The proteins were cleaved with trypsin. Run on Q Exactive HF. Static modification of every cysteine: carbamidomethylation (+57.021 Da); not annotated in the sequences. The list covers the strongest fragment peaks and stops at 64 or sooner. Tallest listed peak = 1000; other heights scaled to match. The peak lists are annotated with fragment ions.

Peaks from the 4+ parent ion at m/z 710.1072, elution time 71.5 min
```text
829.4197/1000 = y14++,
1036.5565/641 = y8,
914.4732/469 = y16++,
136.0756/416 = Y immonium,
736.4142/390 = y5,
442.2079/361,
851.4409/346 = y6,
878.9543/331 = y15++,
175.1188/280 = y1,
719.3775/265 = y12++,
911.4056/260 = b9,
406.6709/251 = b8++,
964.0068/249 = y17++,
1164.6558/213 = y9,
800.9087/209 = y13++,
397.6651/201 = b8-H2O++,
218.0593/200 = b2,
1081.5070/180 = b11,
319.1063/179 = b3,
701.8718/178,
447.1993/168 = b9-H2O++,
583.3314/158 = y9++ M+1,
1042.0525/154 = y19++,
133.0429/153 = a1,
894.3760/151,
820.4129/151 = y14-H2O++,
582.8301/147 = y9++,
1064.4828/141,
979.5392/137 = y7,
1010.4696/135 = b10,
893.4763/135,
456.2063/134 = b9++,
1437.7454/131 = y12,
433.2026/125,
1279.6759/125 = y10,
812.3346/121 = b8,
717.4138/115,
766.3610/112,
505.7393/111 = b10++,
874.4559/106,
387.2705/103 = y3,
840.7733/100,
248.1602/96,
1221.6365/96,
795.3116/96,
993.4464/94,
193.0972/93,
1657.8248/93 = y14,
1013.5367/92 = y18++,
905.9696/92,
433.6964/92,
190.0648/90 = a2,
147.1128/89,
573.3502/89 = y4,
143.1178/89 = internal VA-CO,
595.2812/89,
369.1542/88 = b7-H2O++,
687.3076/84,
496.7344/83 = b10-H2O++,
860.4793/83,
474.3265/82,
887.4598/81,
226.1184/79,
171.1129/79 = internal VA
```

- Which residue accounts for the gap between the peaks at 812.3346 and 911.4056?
  The distance between the peaks is 99.0710, which fits the residue mass of valine (V), 99.0684.

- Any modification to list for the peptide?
  None to report.

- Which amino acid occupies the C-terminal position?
  Arginine [R].

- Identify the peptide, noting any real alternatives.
  CGTALDHGVVAVGYGTDKGKDYWIVR - firm

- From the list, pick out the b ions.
  b2, b3, b8, b9, b10 and b11.

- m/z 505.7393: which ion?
  m/z 505.7393 corresponds to b10++, i.e. the first 10 residues (CGTALDHGVV), charge 2+.